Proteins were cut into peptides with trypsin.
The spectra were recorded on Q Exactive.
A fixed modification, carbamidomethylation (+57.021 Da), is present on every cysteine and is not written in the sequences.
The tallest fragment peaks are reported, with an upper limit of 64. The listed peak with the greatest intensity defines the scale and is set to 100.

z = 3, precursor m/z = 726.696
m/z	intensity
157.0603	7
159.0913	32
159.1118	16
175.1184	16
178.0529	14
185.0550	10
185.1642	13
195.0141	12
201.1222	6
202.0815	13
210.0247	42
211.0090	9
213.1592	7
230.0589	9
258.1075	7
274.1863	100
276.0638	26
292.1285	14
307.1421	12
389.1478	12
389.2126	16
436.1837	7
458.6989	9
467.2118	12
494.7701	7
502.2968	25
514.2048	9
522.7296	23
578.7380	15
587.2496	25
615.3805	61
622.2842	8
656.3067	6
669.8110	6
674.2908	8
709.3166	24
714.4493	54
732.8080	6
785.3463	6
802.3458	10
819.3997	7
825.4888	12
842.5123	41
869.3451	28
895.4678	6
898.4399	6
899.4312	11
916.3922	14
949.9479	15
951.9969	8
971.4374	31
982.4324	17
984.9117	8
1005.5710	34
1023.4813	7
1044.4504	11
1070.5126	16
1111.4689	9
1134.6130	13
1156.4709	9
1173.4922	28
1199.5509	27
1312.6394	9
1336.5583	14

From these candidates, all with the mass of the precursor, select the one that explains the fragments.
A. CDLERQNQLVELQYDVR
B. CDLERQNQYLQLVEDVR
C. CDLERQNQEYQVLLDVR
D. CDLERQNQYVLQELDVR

The peptide is CDLERQNQEYQVLLDVR (C).

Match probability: 0.90
Marked peaks: 274.1863 [y(2)], 615.3805 [y(5)], 714.4493 [y(6)], 842.5123 [y(7)], 1005.5710 [y(8)], 1173.4922 [b(9)], 276.0638 [b(2)], 502.2968 [y(4)], 587.2496 [b(9)^2], 522.7296 [b(8)^2], 175.1184 [y(1)], 389.2126 [y(3)], 578.7380 [b(9)-NH3^2], 916.3922 [b(7)], 292.1285 [int. YQ], 1336.5583 [b(10)], 1134.6130 [y(9)], 389.1478 [b(3)], 1044.4504 [b(8)], 802.3458 [b(6)], 458.6989 [b(7)^2], 1156.4709 [b(9)-NH3], 674.2908 [b(5)], 951.9969 [y(15)^2], 258.1075 [int. QE], 494.7701 [y(8)-NH3^2], 895.4678 [y(14)^2], 732.8080 [b(11)^2]
Another precursor seems to contribute: VLNDRDEEVELCSSVECK (3+, m/z 727.67): 213.1592 [b(2)], 307.1421 [y(2)], 436.1837 [y(3)], 622.2842 [y(5)], 709.3166 [y(6)], 869.3451 [y(7)], 971.4374 [b(8)], 982.4324 [y(8)], 1070.5126 [b(9)], 1111.4689 [y(9)], 1199.5509 [b(10)], 1312.6394 [b(11)]